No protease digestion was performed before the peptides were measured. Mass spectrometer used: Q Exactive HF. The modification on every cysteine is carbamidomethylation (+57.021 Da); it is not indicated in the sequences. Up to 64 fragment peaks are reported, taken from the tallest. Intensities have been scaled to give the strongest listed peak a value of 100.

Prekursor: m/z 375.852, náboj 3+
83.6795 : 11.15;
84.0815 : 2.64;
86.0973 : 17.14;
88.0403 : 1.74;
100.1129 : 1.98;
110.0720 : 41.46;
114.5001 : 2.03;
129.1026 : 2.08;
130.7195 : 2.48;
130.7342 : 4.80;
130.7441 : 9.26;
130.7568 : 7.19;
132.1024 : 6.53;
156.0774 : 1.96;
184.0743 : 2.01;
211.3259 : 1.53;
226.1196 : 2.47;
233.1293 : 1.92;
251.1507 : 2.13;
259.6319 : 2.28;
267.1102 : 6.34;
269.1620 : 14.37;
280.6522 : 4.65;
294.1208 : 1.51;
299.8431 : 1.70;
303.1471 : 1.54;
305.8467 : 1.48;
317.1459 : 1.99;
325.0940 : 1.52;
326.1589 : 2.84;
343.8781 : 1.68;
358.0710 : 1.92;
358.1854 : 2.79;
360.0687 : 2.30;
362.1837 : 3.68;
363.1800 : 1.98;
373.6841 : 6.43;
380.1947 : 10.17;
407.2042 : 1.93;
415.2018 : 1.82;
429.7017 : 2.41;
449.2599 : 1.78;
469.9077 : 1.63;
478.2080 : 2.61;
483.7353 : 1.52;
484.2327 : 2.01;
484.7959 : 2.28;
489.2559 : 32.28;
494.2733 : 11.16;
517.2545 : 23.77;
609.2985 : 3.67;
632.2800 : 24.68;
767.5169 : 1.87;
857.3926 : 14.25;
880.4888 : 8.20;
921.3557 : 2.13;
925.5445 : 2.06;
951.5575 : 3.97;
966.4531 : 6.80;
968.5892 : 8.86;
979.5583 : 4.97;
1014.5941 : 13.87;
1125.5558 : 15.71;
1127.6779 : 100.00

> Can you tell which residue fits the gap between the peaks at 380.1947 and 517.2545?
For a gap of 137.0598, the match is histidine (H), with residue mass 137.0589.

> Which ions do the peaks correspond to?
132.1024 → y(1) +L
269.1620 → y(2) +H
494.2733 → y(4) +PQ
609.2985 → y(5) +D
373.6841 → y(6)²⁺ +H
267.1102 → b(2) +HE
380.1947 → b(3) +I
517.2545 → b(4) +H
632.2800 → b(5) +D
857.3926 → b(7) +PQ
251.1507 → y(2)-H2O
362.1837 → b(3)-H2O
489.2559 → a(4)
363.1800 → internal-PQH
478.2080 → internal-HDPQ
86.0973 → Imm-L/I
88.0403 → Imm-D
110.0720 → Imm-H

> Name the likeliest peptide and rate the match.
1. HEIHDPQHL (confidence 0.99)

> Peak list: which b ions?
b2, b3, b4, b5 and b7.

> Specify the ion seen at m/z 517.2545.
The peak at m/z 517.2545 is b(4): the first 4 residues (HEIH), charge 1+.

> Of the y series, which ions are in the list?
y1, y2, y4, y5 and y6.